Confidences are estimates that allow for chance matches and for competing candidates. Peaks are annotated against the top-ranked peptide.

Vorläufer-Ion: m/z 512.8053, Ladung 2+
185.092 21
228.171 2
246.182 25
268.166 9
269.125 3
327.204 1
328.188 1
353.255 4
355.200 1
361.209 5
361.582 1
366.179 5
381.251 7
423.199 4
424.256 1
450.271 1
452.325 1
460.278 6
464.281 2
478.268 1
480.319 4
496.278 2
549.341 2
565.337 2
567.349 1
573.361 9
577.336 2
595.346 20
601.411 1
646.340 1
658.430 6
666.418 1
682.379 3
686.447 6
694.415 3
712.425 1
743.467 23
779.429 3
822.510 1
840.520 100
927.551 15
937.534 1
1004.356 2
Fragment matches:
246.182: y(2)
361.209: y(3)
460.278: y(4)
573.361: y(5)
686.447: y(6)
743.467: y(7)
840.520: y(8)
927.551: y(9)
464.281: y(9)++
185.092: b(2)
565.337: b(6)
779.429: b(8)
228.171: y(2)-H2O
822.510: y(8)-H2O
268.166: internal PGL
328.188: internal LVD
355.200: internal SPGL
381.251: internal PGLL
480.319: internal PGLLV
595.346: internal PGLLVD
Proposed sequence: PSPGLLVDVK - 99%
Modified residues: none
Molecular formula: C47H81N11O14
Monoisotopic mass: 1023.5964 Da
Error: -0.4 ppm
Share of listed intensity explained: 84%
Bond coverage: 8 of 9
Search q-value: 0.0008
Observed mass: 1023.596 Da
Residues whose order the peaks leave open: V9-K10

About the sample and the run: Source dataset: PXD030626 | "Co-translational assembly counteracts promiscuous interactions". The analysed material came from Saccharomyces cerevisiae. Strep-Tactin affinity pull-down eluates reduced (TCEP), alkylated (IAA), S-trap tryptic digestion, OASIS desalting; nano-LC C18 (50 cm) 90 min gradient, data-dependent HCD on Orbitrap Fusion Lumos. Experimental condition: material: affinity pull-down eluate. The protein sample was treated with trypsin for digestion. Measurements were performed with Orbitrap Fusion Lumos as the instrument. The peak lists were processed by MaxQuant, which moves fragments of known charge to their 1+ m/z.